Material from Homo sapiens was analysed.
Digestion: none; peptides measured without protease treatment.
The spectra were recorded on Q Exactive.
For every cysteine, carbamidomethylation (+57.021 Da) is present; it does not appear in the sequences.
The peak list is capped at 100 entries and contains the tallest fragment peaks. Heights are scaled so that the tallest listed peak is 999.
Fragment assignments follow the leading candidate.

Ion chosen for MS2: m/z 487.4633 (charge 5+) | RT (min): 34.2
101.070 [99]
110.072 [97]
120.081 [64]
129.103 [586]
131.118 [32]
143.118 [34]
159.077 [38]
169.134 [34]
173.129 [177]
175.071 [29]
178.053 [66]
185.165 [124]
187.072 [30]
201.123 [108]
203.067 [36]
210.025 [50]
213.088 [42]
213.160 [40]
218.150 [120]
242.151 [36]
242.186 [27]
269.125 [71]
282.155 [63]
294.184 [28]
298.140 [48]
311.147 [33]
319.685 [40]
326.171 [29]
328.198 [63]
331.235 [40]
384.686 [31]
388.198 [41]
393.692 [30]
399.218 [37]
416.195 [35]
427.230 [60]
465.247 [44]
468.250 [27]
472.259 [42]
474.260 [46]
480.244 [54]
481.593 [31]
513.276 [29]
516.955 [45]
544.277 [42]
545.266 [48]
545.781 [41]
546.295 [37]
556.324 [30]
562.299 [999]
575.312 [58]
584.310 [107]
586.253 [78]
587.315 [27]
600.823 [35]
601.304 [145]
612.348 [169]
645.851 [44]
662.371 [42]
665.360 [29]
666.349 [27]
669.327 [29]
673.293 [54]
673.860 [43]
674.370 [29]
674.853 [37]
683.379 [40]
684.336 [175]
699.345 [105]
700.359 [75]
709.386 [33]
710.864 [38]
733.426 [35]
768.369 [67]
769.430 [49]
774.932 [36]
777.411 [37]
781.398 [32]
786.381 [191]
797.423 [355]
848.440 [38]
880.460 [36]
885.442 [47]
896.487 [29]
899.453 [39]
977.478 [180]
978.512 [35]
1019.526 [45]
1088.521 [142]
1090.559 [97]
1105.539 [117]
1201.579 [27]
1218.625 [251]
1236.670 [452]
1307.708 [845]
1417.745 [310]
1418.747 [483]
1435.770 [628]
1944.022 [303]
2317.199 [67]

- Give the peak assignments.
  101.070: imm Q | 110.072: imm H | 185.165: a2 | 201.123: y2-NH3 | 213.160: b2 | 218.150: y2 | 331.235: y3 | 513.276: internal LREN | 516.955: y14+++ | 575.312: y5 | 584.310: y16+++ | 612.348: b5 | 645.851: y12-NH3++ | 683.379: b6 | 709.386: y13-H2O++ | 774.932: y14++ | 880.460: y8 | 885.442: b8 | 978.512: b18-H2O++ | 1019.526: y9-NH3 | 1236.670: y11 | 1307.708: y12 | 1417.745: y13-H2O | 1418.747: y13-NH3 | 1435.770: y13 | 2317.199: y21-NH3

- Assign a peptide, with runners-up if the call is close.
  VLRENADSLQASLRPHADELKA, probability 99%

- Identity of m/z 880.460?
  What appears at m/z 880.460 is y8, namely the last 8 residues (PHADELKA), charge 1+.

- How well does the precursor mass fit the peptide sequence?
  Error in ppm: +1.2 (calculated m/z 487.4627).

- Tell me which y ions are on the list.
  y2, y3, y5, y8, y11, y12, y13, y14 and y16.